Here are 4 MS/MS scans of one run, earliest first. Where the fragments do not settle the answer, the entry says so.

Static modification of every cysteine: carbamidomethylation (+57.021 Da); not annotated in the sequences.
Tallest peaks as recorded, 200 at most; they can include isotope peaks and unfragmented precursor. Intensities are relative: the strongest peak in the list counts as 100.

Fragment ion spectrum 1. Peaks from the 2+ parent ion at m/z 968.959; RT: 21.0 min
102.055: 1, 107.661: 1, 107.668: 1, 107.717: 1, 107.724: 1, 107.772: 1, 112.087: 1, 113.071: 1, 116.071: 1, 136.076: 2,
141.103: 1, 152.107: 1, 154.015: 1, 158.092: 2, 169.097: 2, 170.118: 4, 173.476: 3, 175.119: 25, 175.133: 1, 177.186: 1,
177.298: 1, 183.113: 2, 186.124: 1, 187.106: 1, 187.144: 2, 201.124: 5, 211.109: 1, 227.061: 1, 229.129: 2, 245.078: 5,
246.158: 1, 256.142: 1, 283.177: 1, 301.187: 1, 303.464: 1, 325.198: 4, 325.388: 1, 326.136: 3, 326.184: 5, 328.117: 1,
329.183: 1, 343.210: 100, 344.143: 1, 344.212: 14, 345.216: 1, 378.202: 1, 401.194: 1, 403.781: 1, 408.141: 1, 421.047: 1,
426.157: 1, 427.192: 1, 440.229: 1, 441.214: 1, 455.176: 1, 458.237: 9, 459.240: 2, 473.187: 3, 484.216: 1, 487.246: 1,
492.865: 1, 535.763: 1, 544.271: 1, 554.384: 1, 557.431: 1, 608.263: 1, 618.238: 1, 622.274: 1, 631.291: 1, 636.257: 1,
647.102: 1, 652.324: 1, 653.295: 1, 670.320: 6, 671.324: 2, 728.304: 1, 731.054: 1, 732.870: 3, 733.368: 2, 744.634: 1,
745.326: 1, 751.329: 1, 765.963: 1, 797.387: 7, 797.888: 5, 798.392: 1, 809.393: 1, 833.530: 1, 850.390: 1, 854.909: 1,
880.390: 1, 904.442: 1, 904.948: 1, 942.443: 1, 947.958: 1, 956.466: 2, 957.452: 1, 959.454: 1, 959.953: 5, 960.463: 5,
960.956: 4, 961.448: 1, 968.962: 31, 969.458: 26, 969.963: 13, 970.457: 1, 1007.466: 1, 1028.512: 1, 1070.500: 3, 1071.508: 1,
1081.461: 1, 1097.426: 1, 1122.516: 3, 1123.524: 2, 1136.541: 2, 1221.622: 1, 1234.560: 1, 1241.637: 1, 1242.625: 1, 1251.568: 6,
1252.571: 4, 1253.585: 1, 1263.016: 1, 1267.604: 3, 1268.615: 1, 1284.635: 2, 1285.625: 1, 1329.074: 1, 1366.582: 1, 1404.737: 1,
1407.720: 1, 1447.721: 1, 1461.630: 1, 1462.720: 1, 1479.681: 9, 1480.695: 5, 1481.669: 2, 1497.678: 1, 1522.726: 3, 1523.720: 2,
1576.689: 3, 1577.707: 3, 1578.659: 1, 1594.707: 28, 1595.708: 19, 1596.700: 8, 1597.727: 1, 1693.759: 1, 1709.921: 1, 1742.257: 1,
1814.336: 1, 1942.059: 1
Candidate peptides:
* EVDEYK[hydroxyisobutyryl]NFRPDDPAR: 90%
Mods: hydroxyisobutyrylation on K6
Matched intensity: 82%
Annotation:
102.055 → a1
112.087 → immonium R-NH3
136.076 → immonium Y
141.103 → int. PA-CO
158.092 → y1-NH3
169.097 → int. PA
175.119 → y1
201.124 → a2
211.109 → b2-H2O
229.129 → y2-NH3
245.078 → int. DE
246.158 → y2
301.187 → int. K[hydroxyisobutyryl]N-CO
325.198 → y3-H2O
326.136 → b3-H2O
326.184 → y3-NH3
328.117 → int. PDD
329.183 → int. K[hydroxyisobutyryl]N
343.210 → y3
344.143 → b3
344.212 → y3 isotope
345.216 → y3 2nd isotope
378.202 → int. YK[hydroxyisobutyryl]
408.141 → int. DEY
440.229 → y4-H2O
441.214 → y4-NH3
455.176 → b4-H2O
458.237 → y4
459.240 → y4 isotope
473.187 → b4
484.216 → int. RPDD
487.246 → y8++
535.763 → y9-NH3++
544.271 → y9++
608.263 → a5
618.238 → b5-H2O
622.274 → int. DEYK[hydroxyisobutyryl]
636.257 → b5
653.295 → y6-NH3
670.320 → y6
671.324 → y6 isotope
732.870 → y11++
733.368 → y11++ isotope
797.387 → y12++
797.888 → y12++ isotope
798.392 → y12++ 2nd isotope
809.393 → y7-NH3
850.390 → b6
854.909 → y13++
904.442 → y14++
904.948 → y14++ isotope
956.466 → y8-NH3
959.953 → precursor-H2O++
960.463 → precursor-H2O++ isotope
960.956 → precursor-H2O++ 2nd isotope
968.962 → precursor++
969.458 → precursor++ isotope
969.963 → precursor++ 2nd isotope
970.457 → precursor++ 3rd isotope
1070.500 → y9-NH3
1071.508 → y9-NH3 isotope
1267.604 → b9
1268.615 → b9 isotope
1284.635 → y10-NH3
1447.721 → y11-NH3
1479.681 → b11
1480.695 → b11 isotope
1576.689 → b12-H2O
1594.707 → b12
1595.708 → b12 isotope
1596.700 → b12 2nd isotope

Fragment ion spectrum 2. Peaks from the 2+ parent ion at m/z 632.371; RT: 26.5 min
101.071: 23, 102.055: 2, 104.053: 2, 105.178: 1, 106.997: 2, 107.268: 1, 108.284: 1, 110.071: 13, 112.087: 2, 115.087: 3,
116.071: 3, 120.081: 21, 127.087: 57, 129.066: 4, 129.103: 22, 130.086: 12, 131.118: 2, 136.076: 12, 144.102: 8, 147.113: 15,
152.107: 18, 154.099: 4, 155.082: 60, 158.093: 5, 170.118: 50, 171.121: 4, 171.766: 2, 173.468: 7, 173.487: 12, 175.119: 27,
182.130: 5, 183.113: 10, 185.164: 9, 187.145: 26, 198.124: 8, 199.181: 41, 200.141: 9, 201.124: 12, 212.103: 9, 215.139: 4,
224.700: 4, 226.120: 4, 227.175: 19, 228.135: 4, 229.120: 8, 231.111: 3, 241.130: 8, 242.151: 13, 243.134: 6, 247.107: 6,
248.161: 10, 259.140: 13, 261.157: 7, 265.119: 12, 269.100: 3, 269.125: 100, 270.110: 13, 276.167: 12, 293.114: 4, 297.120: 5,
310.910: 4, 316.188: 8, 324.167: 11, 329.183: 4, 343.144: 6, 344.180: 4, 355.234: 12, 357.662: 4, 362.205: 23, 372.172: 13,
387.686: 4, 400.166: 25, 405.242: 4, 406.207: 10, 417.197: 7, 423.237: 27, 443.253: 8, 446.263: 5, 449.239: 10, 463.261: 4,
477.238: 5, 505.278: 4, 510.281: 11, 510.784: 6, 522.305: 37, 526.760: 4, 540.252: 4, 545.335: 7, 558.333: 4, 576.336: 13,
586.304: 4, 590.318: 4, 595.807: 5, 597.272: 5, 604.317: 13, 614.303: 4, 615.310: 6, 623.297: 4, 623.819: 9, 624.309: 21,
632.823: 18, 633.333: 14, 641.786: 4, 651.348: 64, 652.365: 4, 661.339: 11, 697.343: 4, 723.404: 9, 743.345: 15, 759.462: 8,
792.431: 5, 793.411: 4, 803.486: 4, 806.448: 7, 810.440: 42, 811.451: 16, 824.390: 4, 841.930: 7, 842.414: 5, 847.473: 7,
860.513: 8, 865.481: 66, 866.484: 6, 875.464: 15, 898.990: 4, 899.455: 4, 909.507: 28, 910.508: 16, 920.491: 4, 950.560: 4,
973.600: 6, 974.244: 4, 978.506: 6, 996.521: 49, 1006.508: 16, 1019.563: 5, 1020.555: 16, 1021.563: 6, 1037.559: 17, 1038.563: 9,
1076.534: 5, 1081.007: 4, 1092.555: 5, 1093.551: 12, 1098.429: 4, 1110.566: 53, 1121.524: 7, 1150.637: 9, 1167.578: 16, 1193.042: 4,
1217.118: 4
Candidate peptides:
* ILQVSFK[hydroxyisobutyryl]TNK: 90%
Mods: hydroxyisobutyrylation on K7
Matched intensity: 22%
Annotation:
101.071 → immonium Q
120.081 → immonium F
129.103 → y1-H2O
130.086 → y1-NH3
147.113 → y1
199.181 → a2
227.175 → b2
261.157 → y2
355.234 → b3
362.205 → y3
443.253 → b7-NH3++
449.239 → int. SFK[hydroxyisobutyryl]
510.281 → y8-H2O++
510.784 → y8-H2O++ isotope
558.333 → y4-H2O
576.336 → y4
723.404 → y5
792.431 → y6-H2O
793.411 → y6-NH3
810.440 → y6
909.507 → y7
910.508 → y7 isotope
1019.563 → y8-H2O
1037.559 → y8
1038.563 → y8 isotope
1150.637 → y9

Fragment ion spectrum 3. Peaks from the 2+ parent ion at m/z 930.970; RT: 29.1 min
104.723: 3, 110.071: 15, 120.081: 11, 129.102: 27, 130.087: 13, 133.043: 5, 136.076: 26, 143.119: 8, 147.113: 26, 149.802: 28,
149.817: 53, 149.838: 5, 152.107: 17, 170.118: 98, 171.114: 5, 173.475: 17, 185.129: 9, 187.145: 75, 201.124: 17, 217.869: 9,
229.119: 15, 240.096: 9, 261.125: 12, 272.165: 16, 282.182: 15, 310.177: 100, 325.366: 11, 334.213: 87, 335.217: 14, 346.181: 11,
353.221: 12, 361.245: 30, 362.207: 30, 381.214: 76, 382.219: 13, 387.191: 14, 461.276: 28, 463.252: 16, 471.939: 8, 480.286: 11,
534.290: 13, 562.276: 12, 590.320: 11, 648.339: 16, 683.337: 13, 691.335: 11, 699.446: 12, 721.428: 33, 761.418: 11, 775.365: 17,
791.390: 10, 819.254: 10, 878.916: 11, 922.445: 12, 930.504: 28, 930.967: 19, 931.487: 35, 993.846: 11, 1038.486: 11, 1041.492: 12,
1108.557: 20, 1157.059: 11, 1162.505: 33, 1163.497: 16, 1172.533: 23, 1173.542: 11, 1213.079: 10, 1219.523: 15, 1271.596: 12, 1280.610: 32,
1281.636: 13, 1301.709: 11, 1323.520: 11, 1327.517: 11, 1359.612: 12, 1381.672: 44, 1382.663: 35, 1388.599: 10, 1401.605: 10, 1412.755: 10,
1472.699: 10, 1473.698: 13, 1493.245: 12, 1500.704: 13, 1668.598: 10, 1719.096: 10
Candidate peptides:
* K[hydroxyisobutyryl]FVEVMTEYNATQSK: 90%
Mods: hydroxyisobutyrylation on K1
Matched intensity: 27%
Annotation:
120.081 → immonium F
129.102 → y1-H2O
130.087 → y1-NH3
136.076 → immonium Y
147.113 → y1
187.145 → a1
334.213 → a2
335.217 → a2 isotope
362.207 → b2
461.276 → b3
463.252 → y4
534.290 → y5
590.320 → b4
648.339 → y6
922.445 → precursor-NH3++
1041.492 → y9
1172.533 → y10
1173.542 → y10 isotope
1271.596 → y11

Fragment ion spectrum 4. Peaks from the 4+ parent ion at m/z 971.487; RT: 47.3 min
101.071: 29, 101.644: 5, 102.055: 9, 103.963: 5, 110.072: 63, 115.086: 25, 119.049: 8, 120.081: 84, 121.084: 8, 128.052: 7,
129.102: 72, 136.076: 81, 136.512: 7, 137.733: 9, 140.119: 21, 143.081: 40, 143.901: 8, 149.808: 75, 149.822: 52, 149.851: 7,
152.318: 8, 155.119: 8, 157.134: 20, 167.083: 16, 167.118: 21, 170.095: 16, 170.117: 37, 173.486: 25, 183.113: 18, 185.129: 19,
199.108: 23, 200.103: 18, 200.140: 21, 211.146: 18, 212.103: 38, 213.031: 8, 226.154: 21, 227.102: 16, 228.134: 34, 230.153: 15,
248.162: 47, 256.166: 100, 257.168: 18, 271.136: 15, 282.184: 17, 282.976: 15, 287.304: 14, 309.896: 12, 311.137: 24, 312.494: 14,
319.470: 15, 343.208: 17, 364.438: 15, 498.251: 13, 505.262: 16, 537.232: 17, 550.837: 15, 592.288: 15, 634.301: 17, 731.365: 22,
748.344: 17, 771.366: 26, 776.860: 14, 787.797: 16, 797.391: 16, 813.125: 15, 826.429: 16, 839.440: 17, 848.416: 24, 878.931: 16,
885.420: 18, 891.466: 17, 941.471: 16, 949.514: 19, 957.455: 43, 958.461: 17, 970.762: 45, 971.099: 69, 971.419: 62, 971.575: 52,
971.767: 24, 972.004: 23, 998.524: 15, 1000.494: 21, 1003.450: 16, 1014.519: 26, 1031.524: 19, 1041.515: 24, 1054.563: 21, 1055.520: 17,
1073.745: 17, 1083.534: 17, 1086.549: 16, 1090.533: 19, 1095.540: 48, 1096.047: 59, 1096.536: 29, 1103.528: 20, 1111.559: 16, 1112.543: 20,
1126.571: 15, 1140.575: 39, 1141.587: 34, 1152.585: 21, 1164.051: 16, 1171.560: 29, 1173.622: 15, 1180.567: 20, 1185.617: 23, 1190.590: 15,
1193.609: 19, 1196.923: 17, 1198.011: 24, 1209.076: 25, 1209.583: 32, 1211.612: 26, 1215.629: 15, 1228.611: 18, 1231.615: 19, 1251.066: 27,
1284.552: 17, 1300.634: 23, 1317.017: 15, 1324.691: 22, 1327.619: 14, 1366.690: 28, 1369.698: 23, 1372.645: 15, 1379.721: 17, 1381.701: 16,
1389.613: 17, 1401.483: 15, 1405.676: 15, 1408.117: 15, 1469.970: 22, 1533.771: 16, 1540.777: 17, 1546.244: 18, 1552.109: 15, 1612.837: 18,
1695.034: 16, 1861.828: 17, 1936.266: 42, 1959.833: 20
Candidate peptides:
* AALAGGTTM[Oxidation]IIDHVVPEPGSSLLTSFEK[hydroxyisobutyryl]WHEAADTK as its M+1 isotope: 40%
Annotation:
102.055 → immonium E
110.072 → immonium H
115.086 → a2
120.081 → immonium F
121.084 → immonium F isotope
129.102 → y1-H2O
143.081 → b2
230.153 → y2-H2O
248.162 → y2
256.166 → b3
257.168 → b3 isotope
505.262 → y5
634.301 → y6
771.366 → y7
957.455 → y8
958.461 → y8 isotope
998.524 → b11-H2O
1031.524 → y27+++
1083.534 → b30+++
1086.549 → y19-H2O++
1095.540 → y19++
1096.047 → y19++ isotope
1126.571 → b31+++
1171.560 → y9
1300.634 → y10

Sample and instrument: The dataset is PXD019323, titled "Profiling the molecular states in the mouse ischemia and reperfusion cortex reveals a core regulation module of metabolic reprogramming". Material from Mus musculus was analysed. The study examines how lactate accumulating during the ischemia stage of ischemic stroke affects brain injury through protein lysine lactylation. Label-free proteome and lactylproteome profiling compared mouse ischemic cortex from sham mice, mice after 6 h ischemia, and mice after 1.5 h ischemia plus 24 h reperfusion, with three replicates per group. Peptides were generated by digestion with trypsin. MS instrument: Q Exactive Plus | fragmentation: HCD.